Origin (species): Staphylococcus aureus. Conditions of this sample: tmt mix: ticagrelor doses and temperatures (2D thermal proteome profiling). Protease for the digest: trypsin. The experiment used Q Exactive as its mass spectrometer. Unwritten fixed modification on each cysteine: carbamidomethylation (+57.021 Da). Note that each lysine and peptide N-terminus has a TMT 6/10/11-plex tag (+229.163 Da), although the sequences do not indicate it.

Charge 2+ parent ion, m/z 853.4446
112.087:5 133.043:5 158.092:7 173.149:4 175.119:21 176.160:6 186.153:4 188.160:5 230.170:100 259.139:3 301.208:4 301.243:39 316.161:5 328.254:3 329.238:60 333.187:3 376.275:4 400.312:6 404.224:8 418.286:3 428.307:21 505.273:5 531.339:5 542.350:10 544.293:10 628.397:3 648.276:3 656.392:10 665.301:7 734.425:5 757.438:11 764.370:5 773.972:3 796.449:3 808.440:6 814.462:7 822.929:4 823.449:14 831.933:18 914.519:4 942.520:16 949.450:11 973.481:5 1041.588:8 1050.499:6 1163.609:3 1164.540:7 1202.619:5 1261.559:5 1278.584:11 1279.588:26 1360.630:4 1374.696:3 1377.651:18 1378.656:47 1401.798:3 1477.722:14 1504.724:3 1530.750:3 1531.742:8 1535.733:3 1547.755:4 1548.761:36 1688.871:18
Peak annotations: 112.09 immonium R-NH3 | 133.04 immonium C(cam) | 158.09 y(1)-NH3 | 175.12 y(1) | 230.17 whole tag | 259.14 y(2)-NH3 | 301.24 a(1) | 316.16 y(3)-NH3 | 329.24 b(1) | 333.19 y(3) | 400.31 a(2) | 404.22 y(4) | 428.31 b(2) | 505.27 y(5) | 542.35 b(3) | 628.40 a(4) | 648.28 y(6)-NH3 | 656.39 b(4) | 665.30 y(6) | 757.44 b(5) | 764.37 y(7) | 796.45 b(6)-H2O | 814.46 b(6) | 914.52 a(7) | 942.52 b(7) | 949.45 y(9) | 1041.59 b(8) | 1050.50 y(10) | 1164.54 y(11) | 1261.56 y(12)-NH3 | 1278.58 y(12) | 1360.63 y(13)-NH3 | 1377.65 y(13)
Match: VVNNTGQVCTAGTR
Posterior probability: 99%
Modified residues: only the fixed ones | Elemental formula: C66[13C]4H121N22[15N]O24S | Mass error: -2.0 ppm | Intensity explained: 61% | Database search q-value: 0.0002 | Source protein: Putative aldehyde dehydrogenase (SAV2122, Q99SD6) | Residues: 271-284 | Organism: Staphylococcus aureus | Precursor neutral mass: 1704.875 Da | Stretches of unproven order: G12-T13